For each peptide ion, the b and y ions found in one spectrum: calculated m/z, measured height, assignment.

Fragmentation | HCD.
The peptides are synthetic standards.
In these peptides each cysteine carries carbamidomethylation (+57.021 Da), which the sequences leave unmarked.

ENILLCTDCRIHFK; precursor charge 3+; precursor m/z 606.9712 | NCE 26
[244.093, 150] b2
[294.181, 40] y2
[357.177, 60] b3
[430.732, 50] y6^2+
[431.240, 20] y3
[488.245, 30] y7^2+
[538.769, 70] y8^2+
[618.784, 599] y9^2+
[675.326, 999] y10^2+
[731.868, 799] y11^2+
[788.410, 300] y12^2+
[845.432, 30] y13^2+
[860.456, 20] y6

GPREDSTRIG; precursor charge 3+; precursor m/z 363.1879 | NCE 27
[155.081, 70] b2
[156.095, 30] b3^2+
[189.123, 60] y2
[220.616, 70] b4^2+
[223.640, 30] y4^2+
[267.156, 50] y5^2+
[278.130, 230] b5^2+
[311.183, 120] b3
[321.646, 60] b6^2+
[345.224, 490] y3
[440.225, 240] b4
[446.272, 999] y4
[450.220, 300] b8^2+
[467.241, 759] y8^2+
[506.762, 150] b9^2+
[515.767, 430] y9^2+
[533.304, 749] y5
[555.252, 320] b5
[642.284, 70] b6
[648.331, 150] y6
[777.374, 30] y7

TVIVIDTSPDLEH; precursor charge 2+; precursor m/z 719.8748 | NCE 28
[156.077, 110] y1
[201.123, 899] b2
[285.119, 70] y2
[314.207, 999] b3
[398.203, 70] y3
[413.276, 509] b4
[513.230, 10] y4
[513.741, 40] y9^2+
[526.360, 70] b5
[563.275, 20] y10^2+
[610.283, 390] y5
[619.817, 50] y11^2+
[641.387, 10] b6
[697.315, 230] y6
[798.363, 280] y7
[913.390, 679] y8
[1026.474, 849] y9
[1125.542, 460] y10
[1238.626, 210] y11

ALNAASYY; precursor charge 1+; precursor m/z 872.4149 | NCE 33
[182.081, 50] y1
[185.128, 180] b2
[299.171, 999] b3
[345.145, 120] y2
[370.208, 629] b4
[441.246, 150] b5
[528.278, 90] b6
[691.341, 30] b7

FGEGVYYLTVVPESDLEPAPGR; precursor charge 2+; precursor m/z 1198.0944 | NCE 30
[205.097, 10] b2
[329.193, 80] y3
[334.140, 40] b3
[391.161, 60] b4
[490.230, 50] b5
[497.283, 310] y5
[626.326, 50] y6
[653.293, 70] b6
[739.410, 180] y7
[816.356, 60] b7
[854.437, 20] y8
[929.440, 50] b8
[941.469, 70] y9
[1030.488, 20] b9
[1070.511, 30] y10
[1129.556, 20] b10
[1167.564, 999] y11
[1266.632, 460] y12
[1365.701, 170] y13
[1466.749, 270] y14
[1579.833, 130] y15
[1742.896, 50] y16
[1905.959, 30] y17

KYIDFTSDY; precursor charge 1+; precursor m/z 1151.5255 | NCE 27
[292.166, 110] b2
[297.108, 30] y2
[384.140, 50] y3
[405.250, 370] b3
[485.188, 70] y4
[520.277, 719] b4
[632.256, 70] y5
[667.345, 629] b5
[747.283, 50] y6
[768.393, 599] b6
[855.425, 330] b7
[860.367, 140] y7
[970.452, 999] b8
[1023.431, 110] y8

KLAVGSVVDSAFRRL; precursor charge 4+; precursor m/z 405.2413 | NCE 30
[132.102, 20] y1
[313.223, 70] b3
[321.851, 20] y8^3+
[375.224, 380] y6^2+
[412.292, 40] b4
[432.738, 559] y7^2+
[469.313, 70] b5
[482.272, 999] y8^2+
[531.806, 170] y9^2+
[556.345, 180] b6
[575.322, 70] y10^2+
[603.833, 60] y11^2+
[655.414, 50] b7

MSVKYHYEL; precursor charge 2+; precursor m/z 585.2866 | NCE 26
[132.102, 50] y1
[219.080, 160] b2
[261.145, 70] y2
[373.686, 60] b6^2+
[424.208, 80] y3
[455.218, 210] b7^2+
[476.250, 100] y7^2+
[519.739, 999] b8^2+
[561.267, 100] y4
[724.330, 120] y5
[746.365, 280] b6
[852.425, 200] y6
[909.429, 230] b7
[951.493, 170] y7
[1038.526, 280] y8